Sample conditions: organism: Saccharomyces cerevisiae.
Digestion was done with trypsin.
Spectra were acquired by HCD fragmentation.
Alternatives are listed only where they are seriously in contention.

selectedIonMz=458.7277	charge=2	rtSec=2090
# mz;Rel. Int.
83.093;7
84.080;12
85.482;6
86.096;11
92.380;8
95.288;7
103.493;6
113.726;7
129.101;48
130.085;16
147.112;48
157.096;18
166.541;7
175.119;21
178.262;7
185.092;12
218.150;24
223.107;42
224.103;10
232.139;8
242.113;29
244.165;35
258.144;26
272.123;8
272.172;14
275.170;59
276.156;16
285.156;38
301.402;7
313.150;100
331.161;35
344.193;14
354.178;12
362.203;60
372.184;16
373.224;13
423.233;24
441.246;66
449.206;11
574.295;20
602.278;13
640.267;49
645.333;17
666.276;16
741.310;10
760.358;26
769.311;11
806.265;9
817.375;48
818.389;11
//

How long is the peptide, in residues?
Peptide length = 9 residues.

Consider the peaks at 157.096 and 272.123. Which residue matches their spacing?
Measured gap 115.027 versus residue mass 115.027: a match to aspartate (D).

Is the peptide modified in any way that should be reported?
No, none to report.

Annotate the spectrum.
129.10 a2 | 157.10 b2 | 175.12 y1 | 272.12 b3 | 373.22 y3 | 574.30 y5 | 645.33 y6 | 760.36 y7 | 817.38 y8

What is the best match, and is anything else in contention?
- VGDANSPTR: 99%

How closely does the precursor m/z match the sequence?
The deviation from the calculated m/z of 458.7278 is -0.2 ppm.

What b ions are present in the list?
b2 and b3.